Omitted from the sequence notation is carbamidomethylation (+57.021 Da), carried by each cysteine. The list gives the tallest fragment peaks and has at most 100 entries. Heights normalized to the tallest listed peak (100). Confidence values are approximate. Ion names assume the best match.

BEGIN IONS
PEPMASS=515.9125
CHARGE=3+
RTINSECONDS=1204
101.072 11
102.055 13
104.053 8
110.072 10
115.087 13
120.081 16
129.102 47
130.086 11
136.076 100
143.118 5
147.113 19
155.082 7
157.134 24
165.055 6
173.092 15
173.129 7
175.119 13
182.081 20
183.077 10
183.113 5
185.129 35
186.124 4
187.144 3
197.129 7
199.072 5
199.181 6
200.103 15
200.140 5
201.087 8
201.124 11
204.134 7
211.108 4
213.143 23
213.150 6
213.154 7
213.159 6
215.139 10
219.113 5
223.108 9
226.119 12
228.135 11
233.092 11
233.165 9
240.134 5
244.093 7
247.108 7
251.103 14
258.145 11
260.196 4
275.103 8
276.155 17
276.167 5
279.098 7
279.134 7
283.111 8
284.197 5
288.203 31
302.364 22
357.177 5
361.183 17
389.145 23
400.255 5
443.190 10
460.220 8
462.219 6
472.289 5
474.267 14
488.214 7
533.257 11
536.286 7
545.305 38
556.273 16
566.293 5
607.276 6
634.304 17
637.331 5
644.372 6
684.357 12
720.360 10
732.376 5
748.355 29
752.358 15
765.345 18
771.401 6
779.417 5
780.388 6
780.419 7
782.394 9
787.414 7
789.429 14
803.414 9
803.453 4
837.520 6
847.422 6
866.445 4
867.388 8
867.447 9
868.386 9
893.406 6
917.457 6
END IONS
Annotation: y(1) +K = 147.113, y(2) +E = 276.155, y(4) +AD = 462.219, y(5) +A = 533.257, y(6) +T = 634.304, y(7) +M = 765.345, y(8) +Q = 893.406, b(2) +AQ = 200.103, b(4) +QD = 443.190, b(5) +L = 556.273, y(1)-H2O = 129.102, y(1)-NH3 = 130.086, y(2)-H2O = 258.145, b(2)-NH3 = 183.077, imm. Q = 101.072, imm. E = 102.055, imm. M = 104.053
Peptide matches:
- AQQDLPQMTAADEK, probability 99%
Modifications: none
Precursor mass error: +1.0 ppm
Intensity explained: 21%
Bonds covered: 10 of 13
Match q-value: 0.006

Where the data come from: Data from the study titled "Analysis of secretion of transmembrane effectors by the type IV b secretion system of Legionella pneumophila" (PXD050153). Organism(s): Legionella pneumophila. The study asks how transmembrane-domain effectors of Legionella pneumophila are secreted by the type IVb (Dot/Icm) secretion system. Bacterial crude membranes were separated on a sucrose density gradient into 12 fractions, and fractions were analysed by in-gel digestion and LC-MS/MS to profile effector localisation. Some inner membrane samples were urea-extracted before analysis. Protease for the digest: trypsin. Fragmentation was carried out by HCD, with Q Exactive as the instrument.